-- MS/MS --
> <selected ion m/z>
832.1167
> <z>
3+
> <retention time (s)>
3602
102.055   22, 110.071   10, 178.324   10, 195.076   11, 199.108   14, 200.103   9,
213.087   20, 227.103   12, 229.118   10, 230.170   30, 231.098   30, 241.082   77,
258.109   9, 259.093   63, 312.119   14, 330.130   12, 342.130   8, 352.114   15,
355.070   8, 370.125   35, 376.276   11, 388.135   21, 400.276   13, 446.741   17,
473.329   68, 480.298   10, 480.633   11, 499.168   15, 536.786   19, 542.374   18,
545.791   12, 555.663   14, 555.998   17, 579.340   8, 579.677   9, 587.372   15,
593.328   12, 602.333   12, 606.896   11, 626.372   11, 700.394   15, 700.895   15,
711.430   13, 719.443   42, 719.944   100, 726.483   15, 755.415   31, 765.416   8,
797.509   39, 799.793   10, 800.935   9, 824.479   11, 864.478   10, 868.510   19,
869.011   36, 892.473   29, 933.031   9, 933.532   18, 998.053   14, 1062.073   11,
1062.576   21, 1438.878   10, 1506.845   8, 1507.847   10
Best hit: [TMT6plex]-VAPEEHPTLLT[Phospho]EAPLNPK[TMT6plex]
Posterior probability: 0.65
Could also be: [TMT6plex]-VAPEEHPT[Phospho]LLTEAPLNPK[TMT6plex] (confidence 0.35)
These differ only in where the modification sits.
Observed mass: 2493.328 Da
Peak labels for the leading candidate: 102.06 [E immonium]; 110.07 [H immonium]; 230.17 [tag ion]; 376.28 [y1]; 400.28 [b2]; 446.74 [b6²⁺]; 473.33 [y2]; 536.79 [b8-H2O²⁺]; 545.79 [b8²⁺]; 587.37 [y3]; 593.33 [b9-H2O²⁺]; 602.33 [b9²⁺]; 626.37 [b4]; 700.39 [b11-H3PO4²⁺]; 700.90 [b11-H3PO4²⁺ 13C]; 755.42 [b5]; 797.51 [y5]; 864.48 [a6]; 892.47 [b6]

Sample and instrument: Taxonomy: Mus musculus. Sample conditions: strain: C57BL/6J; material: quadriceps muscle; extract: TiO2 phosphopeptide enrichment (acetyl-lysine flow-through); sex: male; mixed groups: young, aged, aged + Corylin, pooled reference. Proteins were proteolysed with trypsin. Acquired on Orbitrap Fusion Lumos.